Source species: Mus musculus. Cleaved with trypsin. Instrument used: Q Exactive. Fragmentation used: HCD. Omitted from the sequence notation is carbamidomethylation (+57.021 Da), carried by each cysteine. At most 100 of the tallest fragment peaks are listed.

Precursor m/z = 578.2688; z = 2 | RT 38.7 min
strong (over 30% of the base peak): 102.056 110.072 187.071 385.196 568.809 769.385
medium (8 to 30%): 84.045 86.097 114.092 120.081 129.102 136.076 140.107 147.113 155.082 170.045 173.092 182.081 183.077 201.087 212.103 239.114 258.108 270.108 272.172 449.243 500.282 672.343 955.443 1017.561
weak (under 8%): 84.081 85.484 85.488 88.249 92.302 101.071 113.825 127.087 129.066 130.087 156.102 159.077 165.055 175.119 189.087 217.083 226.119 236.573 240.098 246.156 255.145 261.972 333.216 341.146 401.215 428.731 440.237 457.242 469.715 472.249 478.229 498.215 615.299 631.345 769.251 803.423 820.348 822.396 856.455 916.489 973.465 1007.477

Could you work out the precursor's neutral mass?
1154.523 Da, found by subtracting 1.00728 from the m/z and multiplying the difference by 2.

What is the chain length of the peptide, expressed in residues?
It contains 11 residues.

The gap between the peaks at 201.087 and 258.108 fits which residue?
Measured gap 57.021 versus residue mass 57.021: a match to glycine (G).

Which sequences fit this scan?
#1 EAGEPGDVEPR, 0.99

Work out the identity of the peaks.
84.045 = immonium E-18; 101.071 = internal-AG-28; 102.056 = a1; 127.087 = internal-PG-28; 129.066 = internal-AG; 155.082 = internal-PG; 159.077 = internal-GE-28; 173.092 = a2; 175.119 = y1; 183.077 = b2-18; 187.071 = internal-GE; 201.087 = b2; 240.098 = b3-18; 255.145 = y2-17; 258.108 = b3; 270.108 = internal-PGD; 272.172 = y2; 341.146 = internal-GEPG; 385.196 = y7(2+); 401.215 = y3; 469.715 = y9-17(2+); 478.229 = y9(2+); 500.282 = y4; 769.385 = y7; 955.443 = y9